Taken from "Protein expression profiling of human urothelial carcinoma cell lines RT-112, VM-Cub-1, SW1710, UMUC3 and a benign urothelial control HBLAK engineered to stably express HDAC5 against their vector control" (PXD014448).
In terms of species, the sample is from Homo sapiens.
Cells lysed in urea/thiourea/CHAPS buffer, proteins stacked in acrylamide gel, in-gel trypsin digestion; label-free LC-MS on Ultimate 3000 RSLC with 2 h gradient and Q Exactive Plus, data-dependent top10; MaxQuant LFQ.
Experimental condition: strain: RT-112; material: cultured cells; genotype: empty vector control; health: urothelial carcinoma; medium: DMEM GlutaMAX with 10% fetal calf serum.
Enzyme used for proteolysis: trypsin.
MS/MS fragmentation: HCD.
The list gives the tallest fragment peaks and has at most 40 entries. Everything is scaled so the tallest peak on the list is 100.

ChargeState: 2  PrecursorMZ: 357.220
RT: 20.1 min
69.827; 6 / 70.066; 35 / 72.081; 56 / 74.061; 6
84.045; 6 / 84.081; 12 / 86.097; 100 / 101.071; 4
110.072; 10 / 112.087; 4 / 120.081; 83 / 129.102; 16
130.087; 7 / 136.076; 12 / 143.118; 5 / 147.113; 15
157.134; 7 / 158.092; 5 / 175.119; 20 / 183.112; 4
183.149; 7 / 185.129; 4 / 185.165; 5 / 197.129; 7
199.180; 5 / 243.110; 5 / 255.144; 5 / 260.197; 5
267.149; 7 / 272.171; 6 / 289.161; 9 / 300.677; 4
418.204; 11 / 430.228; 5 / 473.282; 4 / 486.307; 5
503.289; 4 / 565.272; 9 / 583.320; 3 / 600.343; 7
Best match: LAGSPIR
Chance of being right: 55%
Measured neutral mass: 712.425 Da
Assigned peaks: 70.066 (immonium P), 86.097 (immonium L/I), 112.087 (immonium R-NH3), 157.134 (a2), 158.092 (y1-NH3), 175.119 (y1), 185.129 (b2), 300.677 (y6^2+), 583.320 (y6-NH3), 600.343 (y6)